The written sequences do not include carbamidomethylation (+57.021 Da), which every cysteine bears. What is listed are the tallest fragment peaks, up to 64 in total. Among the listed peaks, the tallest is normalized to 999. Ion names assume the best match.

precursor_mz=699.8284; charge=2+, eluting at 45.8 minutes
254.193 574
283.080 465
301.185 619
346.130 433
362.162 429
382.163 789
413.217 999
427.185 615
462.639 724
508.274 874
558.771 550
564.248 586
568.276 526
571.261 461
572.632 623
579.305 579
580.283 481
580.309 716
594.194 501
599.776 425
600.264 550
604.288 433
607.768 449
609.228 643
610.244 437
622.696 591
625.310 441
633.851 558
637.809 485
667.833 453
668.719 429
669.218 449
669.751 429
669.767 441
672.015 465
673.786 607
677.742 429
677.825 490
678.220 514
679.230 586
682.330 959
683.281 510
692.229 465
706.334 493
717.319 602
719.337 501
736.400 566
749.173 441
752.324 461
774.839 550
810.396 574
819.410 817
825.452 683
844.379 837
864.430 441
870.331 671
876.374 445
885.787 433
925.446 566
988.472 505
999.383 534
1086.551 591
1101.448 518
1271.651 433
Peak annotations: 508.274 is y4, 579.305 is y5, 825.452 is y7, 599.776 is y10++, 667.833 is precursor-CH4SO++
Putative peptide: TVM[+15.9949]EN[-17.0265]FVAFVDK (prob. 0.40) / something else (prob. 0.60)
Precursor neutral mass: 1397.642 Da

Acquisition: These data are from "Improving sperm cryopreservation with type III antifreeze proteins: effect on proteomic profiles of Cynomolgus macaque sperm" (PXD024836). Sample conditions: organism: Macaca fascicularis; material: sperm. Proteolysis: trypsin. These spectra were measured on timsTOF Pro.